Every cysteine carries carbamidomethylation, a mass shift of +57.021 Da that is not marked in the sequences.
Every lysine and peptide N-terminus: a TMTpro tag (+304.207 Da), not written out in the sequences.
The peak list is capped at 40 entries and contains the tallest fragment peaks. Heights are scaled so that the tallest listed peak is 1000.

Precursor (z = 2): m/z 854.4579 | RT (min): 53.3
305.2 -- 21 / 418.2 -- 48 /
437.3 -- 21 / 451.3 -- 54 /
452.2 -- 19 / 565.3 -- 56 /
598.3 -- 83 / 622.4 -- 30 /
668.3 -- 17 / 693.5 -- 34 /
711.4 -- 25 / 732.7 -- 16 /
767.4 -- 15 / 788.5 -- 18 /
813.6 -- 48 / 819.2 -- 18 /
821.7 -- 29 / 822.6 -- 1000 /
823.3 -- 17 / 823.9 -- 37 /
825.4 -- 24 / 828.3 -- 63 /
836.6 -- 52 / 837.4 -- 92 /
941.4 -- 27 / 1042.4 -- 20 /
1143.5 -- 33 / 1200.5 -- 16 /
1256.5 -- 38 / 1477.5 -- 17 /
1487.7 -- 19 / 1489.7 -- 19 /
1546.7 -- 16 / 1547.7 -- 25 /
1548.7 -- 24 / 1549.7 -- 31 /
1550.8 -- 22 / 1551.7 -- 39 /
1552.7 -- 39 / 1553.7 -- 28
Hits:
1) M(ox)LTTICCGK, probability 90%
Mods: oxidation on M1; Formula: C59[13C]14H128N14[15N]4O21S3; Theoretical neutral mass: 1706.9015 Da; Precursor error: -0.1 ppm; Intensity explained: 14%; Bonds covered: 7 of 8; Source protein: Rhodopsin (RHO, P08100); Specificity: one end was not made by the enzyme; Order not fixed by the main ion series: none
Explained peaks:
451.3	y1
565.3	b2
668.3	y3
767.4	b4
828.3	y4
941.4	y5
1143.5	y7
1200.5	b7
1256.5	y8

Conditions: The biological material was derived from Homo sapiens. Conditions of this sample: material: retina (macular punch inferior to fovea); mixed in multiplex: post-mortem interval 12 h and 18 h, 7 donors; fraction: high pH fraction 35% acetonitrile. Enzyme used for proteolysis: trypsin. Fragment spectra were generated by CID and measured on Orbitrap Eclipse. Fragment tolerance: 0.5 m/z.